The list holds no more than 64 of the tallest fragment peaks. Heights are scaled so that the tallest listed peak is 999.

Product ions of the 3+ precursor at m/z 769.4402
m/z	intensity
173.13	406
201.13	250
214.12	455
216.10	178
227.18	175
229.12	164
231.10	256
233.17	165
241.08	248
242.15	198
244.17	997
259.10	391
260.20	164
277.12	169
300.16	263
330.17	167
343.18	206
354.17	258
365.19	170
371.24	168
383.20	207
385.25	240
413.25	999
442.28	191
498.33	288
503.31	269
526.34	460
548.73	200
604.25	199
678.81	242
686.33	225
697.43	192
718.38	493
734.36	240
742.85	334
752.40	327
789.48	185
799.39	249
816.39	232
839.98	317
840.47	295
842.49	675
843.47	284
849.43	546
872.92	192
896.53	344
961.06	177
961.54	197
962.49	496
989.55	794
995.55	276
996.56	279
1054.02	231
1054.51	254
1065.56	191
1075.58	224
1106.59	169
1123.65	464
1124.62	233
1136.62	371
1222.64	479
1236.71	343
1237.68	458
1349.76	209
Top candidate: VNTAELTDLLIQQNHIGSVIK, probability 0.90
PTMs: none
Elemental formula: C101H172N28O33
Error: +15.0 ppm
Share of listed intensity explained: 17%
Bonds covered: 11 of 20
Measured neutral mass: 2305.299 Da
Termini: one end was not made by the enzyme
Fragment assignments: {"y10": 1123.65, "b2": 214.12, "y16 2+": 896.53, "y11": 1236.71, "y15 2+": 839.98, "y18 2+": 996.56, "y9": 995.55, "y5": 503.31, "y14 2+": 789.48, "y17 2+": 961.06, "y10-NH3": 1106.59, "y2": 260.20}

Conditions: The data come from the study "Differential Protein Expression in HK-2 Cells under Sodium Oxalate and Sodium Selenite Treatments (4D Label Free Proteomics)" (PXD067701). Source species: Homo sapiens. The sample: strain: HK-2; material: cells; treatment: sodium oxalate. Peptides were produced with trypsin as the protease. Spectra were acquired by HCD fragmentation; the instrument was Q Exactive.